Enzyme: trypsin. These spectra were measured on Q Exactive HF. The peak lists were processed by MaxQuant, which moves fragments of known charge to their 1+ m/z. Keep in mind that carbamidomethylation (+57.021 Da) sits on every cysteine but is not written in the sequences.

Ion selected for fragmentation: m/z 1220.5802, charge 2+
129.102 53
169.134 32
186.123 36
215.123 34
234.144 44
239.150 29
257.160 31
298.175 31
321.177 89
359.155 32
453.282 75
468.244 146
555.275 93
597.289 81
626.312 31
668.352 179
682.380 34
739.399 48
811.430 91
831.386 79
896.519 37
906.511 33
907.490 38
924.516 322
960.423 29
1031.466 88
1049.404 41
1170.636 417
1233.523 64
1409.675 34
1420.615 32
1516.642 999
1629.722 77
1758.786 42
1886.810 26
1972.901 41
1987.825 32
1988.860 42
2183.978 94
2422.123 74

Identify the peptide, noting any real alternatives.
1) GKAPVTQQ[Deamidated]LPGESDAEYAEFSSK (0.95)

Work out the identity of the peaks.
1516.642 -> y14, 924.516 -> b9, 468.244 -> y4, 2183.978 -> y20, 555.275 -> int PVTQQ[Deamidated], 811.430 -> b8, 321.177 -> y3, 1031.466 -> y9, 597.289 -> y5, 831.386 -> y7, 1629.722 -> y15, 453.282 -> b5, 1233.523 -> y11, 129.102 -> y1-H2O, 234.144 -> y2, 1758.786 -> y16, 1972.901 -> b19, 907.490 -> b9-NH3, 896.519 -> a9, 186.123 -> b2, 682.380 -> b7, 1409.675 -> b14, 906.511 -> b9-H2O, 359.155 -> int TQQ[Deamidated], 298.175 -> int PVT, 257.160 -> b3, 239.150 -> b3-H2O, 960.423 -> y8, 1886.810 -> y17

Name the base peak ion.
The peak at m/z 1516.642 is the ion y14, which here means the last 14 residues (PGESDAEYAEFSSK), charge 1+.

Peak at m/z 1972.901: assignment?
Ion: b19. m/z: 1972.901. Corresponds to the first 19 residues (GKAPVTQQLPGESDAEYAE), charge 1+.

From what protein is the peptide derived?
NAD-dependent epimerase/dehydratase domain-containing protein (LOC100821428, I1IIN2), residues 86 to 108.

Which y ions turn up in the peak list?
y2, y3, y4, y5, y7, y8, y9, y11, y14, y15, y16, y17 and y20.